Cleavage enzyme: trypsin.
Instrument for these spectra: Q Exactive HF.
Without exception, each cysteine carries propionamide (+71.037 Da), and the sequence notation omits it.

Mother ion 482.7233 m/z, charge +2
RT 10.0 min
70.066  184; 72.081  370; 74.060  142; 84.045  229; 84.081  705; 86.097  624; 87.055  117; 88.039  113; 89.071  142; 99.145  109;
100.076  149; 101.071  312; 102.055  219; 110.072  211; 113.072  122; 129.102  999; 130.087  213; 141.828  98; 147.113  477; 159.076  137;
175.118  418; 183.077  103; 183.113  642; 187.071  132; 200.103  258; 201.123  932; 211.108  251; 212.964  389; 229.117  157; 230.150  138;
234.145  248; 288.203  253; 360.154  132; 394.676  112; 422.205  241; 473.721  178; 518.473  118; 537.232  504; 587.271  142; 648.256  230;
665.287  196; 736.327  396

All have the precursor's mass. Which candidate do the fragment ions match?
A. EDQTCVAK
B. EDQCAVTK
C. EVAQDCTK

Which one? C, EVAQDCTK. Looking at matched b and y ions, we get 1 for A, 1 for B and 6 for C.

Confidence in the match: 0.99
What each peak is: imm. V (72.081) | imm. T (74.060) | imm. E-18 (84.045) | imm. K-17 (84.081) | imm. D (88.039) | imm. Q (101.071) | a1 (102.055) | y1-18 (129.102) | y1-17 (130.087) | y1 (147.113) | a2 (201.123) | b2-18 (211.108) | b2 (229.117) | y2-18 (230.150) | y6-17(2+) (360.154) | y3 (422.205) | prec-18(2+) (473.721) | y4 (537.232) | y5 (665.287) | y6 (736.327)